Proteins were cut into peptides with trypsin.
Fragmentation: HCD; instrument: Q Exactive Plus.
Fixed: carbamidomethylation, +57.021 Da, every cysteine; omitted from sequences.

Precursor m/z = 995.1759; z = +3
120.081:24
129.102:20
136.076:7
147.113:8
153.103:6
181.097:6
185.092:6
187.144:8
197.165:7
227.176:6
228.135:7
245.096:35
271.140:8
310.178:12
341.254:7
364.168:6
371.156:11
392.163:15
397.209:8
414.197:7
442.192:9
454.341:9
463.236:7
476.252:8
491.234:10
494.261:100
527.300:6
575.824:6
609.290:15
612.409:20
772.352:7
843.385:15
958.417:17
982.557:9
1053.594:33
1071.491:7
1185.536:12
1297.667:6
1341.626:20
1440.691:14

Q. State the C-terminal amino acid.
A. Lysine (K).

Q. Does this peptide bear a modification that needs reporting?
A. The answer is yes: oxidation on M13.

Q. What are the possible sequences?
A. KVIISAPSADAPM[Oxidation]FVVGVNLDAYDPSYK
Reliability: 99%

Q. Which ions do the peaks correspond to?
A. 147.113 [y1 +K], 310.178 [y2 +Y], 397.209 [y3 +S], 494.261 [y4 +P], 609.290 [y5 +D], 772.352 [y6 +Y], 843.385 [y7 +A], 958.417 [y8 +D], 1071.491 [y9 +L], 1185.536 [y10 +N], 1341.626 [y12 +GV], 1440.691 [y13 +V], 341.254 [b3 +KVI], 454.341 [b4 +I], 612.409 [b6 +SA], 982.557 [b10], 1053.594 [b11 +A], 527.300 [b11++], 575.824 [b12++ +P], 1297.667 [b13 +M[Oxidation]], 129.102 [y1-H2O], 476.252 [y4-H2O], 185.092 [int. PS], 227.176 [int. II], 228.135 [int. NL], 245.096 [int. PM[Oxidation]], 271.140 [int. GVN], 371.156 [int. PSAD], 392.163 [int. PM[Oxidation]F], 414.197 [int. NLDA], 442.192 [int. PSADA], 491.234 [int. PM[Oxidation]FV], 120.081 [imm F], 136.076 [imm Y]

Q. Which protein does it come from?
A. Glyceraldehyde-3-phosphate dehydrogenase (R4J9E2), residues 115 to 142.